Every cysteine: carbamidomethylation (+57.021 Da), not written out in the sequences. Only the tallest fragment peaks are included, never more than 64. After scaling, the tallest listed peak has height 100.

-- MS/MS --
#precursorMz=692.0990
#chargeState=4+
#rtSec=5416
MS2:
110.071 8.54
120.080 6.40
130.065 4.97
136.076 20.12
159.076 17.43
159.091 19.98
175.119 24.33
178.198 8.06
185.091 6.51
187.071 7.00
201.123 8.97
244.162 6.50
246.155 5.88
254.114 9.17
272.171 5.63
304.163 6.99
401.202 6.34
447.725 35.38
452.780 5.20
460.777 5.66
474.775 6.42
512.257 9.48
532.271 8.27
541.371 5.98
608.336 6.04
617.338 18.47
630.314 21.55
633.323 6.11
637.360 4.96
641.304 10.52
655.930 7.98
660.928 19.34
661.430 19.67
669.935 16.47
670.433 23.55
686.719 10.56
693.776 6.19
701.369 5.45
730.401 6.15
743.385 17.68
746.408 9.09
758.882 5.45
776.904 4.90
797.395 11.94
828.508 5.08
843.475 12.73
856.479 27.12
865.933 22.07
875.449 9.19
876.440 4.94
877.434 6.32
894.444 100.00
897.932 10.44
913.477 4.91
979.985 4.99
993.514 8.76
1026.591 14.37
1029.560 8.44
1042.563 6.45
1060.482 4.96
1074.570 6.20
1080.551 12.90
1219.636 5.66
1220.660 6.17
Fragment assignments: 175.119 (y1) | 246.155 (y2) | 512.257 (y4) | 641.304 (y5) | 797.395 (y7) | 894.444 (y8) | 447.725 (y8(2+)) | 993.514 (y9) | 1080.551 (y10) | 187.071 (b2) | 630.314 (b6) | 743.385 (b7) | 856.479 (b8) | 1042.563 (b9) | 876.440 (y8-H2O) | 877.434 (y8-NH3) | 532.271 (y10-NH3(2+)) | 159.076 (a2) | 201.123 (LS internal) | 110.071 (imm(H)) | 159.091 (imm(W))
Proposed sequence: DAETGK[Dimethyl]ILWQGTEDLSVPGVEHEAR - 0.85; or other - 0.15
Mods: dimethylation on K6; Chemical formula: C120H189N33O42; Calculated mass: 2764.3668 Da; Precursor error: +0.0 ppm; Matched intensity: 49%; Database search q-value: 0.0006; Protein: Retinal rod rhodopsin-sensitive cGMP 3',5'-cyclic phosphodiesterase subunit delta (Pde6d, O55057); Protein positions: 24-48; Taxon: Mus musculus; Order not shown by the fragments: D1-A2, E3-K6, Q10-L15, G19-V20, H22-E23

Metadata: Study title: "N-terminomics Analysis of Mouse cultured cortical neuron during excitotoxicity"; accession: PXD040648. Sample: Mus musculus. Sample details: strain: C57BL/6; material: primary cortical neurons (embryonic, 7 days in vitro); medium: neurobasal medium with B27; extract: N-terminal peptide enrichment (TAILS); fraction: fraction 2. Digestion of the proteins employed trypsin. MS2 spectra: HCD, acquired on LTQ Orbitrap.